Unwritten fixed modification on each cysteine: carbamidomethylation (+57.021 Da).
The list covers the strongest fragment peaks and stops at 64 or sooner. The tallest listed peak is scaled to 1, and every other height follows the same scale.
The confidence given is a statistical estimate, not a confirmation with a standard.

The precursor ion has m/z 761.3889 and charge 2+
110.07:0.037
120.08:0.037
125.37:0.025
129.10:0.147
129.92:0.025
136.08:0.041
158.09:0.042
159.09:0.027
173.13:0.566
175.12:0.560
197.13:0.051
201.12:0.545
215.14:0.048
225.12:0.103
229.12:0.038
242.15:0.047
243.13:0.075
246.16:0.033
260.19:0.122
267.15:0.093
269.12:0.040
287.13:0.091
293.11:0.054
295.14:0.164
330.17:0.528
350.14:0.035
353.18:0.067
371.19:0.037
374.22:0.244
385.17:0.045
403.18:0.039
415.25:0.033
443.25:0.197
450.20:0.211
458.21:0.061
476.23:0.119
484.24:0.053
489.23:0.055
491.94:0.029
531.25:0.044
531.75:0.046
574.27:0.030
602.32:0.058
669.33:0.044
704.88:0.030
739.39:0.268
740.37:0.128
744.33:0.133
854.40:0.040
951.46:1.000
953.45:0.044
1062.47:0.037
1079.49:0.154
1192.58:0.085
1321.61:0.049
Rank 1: TVELQPDHIDAQR
Confidence: confident, 99%
Also possible: none
PTMs: none; Formula: C64H104N20O23; Theoretical neutral mass: 1520.7583 Da; Bond coverage: 10 of 12; Protein: PT repeat/DnaJ domain/tetratricopeptide repeat protein (MXAN_1106, Q1DDA7); Taxon: Myxococcus xanthus; Neutral mass: 1520.763 Da; Order taken from the database: T1-V2, A11-Q12
Peak identities:
951.46 → y8
173.13 → a2
175.12 → y1
201.12 → b2
330.17 → b3
739.39 → y6
374.22 → y3
443.25 → b4
476.23 → y8(2+)
225.12 → internal EL-H2O
243.13 → internal EL
602.32 → y5
489.23 → y4
215.14 → internal EL-CO
242.15 → internal LQ
531.75 → y9-NH3(2+)
531.25 → y9-H2O(2+)
158.09 → y1-NH3
854.40 → y7
229.12 → internal VE
110.07 → imm. H
415.25 → a4

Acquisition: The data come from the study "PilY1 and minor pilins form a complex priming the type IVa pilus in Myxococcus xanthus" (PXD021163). Derived from Myxococcus xanthus DK 1622. The study asks how PilY1 and four minor pilins contribute to type IVa pilus extension in Myxococcus xanthus. Label-free proteomics was used on whole-cell extracts of cells grown on CTT agar and on pull-downs of tagged PilY1.3 or PilW3 against tagged GFP controls, to find interaction partners within the pilus machine. Sample conditions: strain: DK1622 derivative. Enzymatic digestion was performed using trypsin. Spectra from Q Exactive.